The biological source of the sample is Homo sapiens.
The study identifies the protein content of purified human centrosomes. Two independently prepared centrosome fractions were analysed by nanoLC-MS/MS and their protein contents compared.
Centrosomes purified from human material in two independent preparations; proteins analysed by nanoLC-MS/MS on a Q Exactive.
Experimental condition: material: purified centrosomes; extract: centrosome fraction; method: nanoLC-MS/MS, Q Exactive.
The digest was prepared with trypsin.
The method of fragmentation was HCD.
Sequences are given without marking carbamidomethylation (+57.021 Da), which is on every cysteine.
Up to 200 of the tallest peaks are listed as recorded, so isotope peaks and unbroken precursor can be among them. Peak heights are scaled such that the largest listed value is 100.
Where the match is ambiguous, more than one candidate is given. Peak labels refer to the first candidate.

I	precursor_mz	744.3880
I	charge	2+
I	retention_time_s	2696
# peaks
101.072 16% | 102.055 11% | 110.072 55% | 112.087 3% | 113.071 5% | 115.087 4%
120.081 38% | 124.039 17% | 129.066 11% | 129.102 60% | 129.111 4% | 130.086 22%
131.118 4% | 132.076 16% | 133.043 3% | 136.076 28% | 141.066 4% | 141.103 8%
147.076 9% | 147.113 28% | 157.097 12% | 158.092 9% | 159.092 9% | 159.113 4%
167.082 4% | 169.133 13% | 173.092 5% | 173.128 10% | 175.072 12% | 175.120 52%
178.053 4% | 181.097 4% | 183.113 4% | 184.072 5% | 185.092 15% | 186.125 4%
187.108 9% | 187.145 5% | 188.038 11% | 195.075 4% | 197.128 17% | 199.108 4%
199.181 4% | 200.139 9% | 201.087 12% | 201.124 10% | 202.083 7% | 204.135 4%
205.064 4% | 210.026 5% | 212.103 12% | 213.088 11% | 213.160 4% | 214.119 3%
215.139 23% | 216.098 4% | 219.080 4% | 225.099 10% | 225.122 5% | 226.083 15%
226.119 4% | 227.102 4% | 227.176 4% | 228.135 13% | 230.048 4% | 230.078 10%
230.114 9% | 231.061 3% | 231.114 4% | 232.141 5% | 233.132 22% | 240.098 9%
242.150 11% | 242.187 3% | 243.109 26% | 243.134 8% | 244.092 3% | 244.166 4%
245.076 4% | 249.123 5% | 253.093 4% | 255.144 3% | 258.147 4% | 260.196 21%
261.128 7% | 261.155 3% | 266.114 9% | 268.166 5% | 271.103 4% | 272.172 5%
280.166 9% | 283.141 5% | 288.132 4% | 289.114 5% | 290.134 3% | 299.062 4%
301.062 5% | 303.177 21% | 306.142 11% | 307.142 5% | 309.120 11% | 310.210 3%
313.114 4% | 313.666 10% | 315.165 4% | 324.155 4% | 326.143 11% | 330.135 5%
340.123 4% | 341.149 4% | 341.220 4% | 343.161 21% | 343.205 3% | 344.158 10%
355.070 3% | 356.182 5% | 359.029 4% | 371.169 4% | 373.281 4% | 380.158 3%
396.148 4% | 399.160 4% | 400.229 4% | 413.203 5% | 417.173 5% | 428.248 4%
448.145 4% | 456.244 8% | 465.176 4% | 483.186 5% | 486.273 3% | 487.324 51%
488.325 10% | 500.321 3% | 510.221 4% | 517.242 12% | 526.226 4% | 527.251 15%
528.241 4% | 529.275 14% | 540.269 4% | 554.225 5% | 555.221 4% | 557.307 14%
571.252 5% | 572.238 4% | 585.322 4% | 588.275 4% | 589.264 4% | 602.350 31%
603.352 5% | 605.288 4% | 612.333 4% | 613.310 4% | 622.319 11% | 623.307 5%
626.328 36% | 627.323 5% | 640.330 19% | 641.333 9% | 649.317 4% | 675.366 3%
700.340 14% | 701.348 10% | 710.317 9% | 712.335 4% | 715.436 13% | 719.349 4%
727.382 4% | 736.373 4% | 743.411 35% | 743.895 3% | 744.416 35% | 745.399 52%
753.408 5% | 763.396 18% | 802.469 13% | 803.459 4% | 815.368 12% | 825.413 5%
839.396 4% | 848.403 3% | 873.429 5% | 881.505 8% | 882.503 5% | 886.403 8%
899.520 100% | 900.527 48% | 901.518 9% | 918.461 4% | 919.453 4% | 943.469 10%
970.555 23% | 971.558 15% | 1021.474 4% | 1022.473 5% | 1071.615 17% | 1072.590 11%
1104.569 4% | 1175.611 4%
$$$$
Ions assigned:
  147.113 y1 +K
  260.196 y2 +I
  373.281 y3 +I
  487.324 y4 +N
  602.350 y5 +N(deam)
  715.436 y6 +L
  802.469 y7 +S
  899.520 y8 +P
  970.555 y9 +A
  1071.615 y10 +T
  175.072 b2 +SS
  289.114 b3 +N
  417.173 b4 +Q
  589.264 b6 +TA
  129.102 y1-H2O
  130.086 y1-NH3
  242.187 y2-H2O
  585.322 y5-NH3
  881.505 y8-H2O
  271.103 b3-H2O
  399.160 b4-H2O
  571.252 b6-H2O
  572.238 b6-NH3
  147.076 a2
  341.220 int(NII)
  343.161 int(LN(deam)N)
  344.158 int(NQT)
  413.203 int(PSLN(deam))
  456.244 int(LN(deam)NI)
  640.330 int(PSLN(deam)NI)
  101.072 Q immonium
  488.325 y4 isotope
  603.352 y5 isotope
  641.333 int(PSLN(deam)NI) isotope
  882.503 y8-H2O isotope
  900.527 y8 isotope
  971.558 y9 isotope
Matches: {"SSNQTAPSLN(deam)NIIK": "very likely, 95%"}
PTMs: deamidation on N10; Elemental formula: C62H106N18O24; Matched intensity: 31%; Source protein: Centrosomal protein of 131 kDa (CEP131, Q9UPN4); Residues: 201-214; Species: Homo sapiens; Precursor neutral mass: 1486.761 Da; Stretches of unproven order: none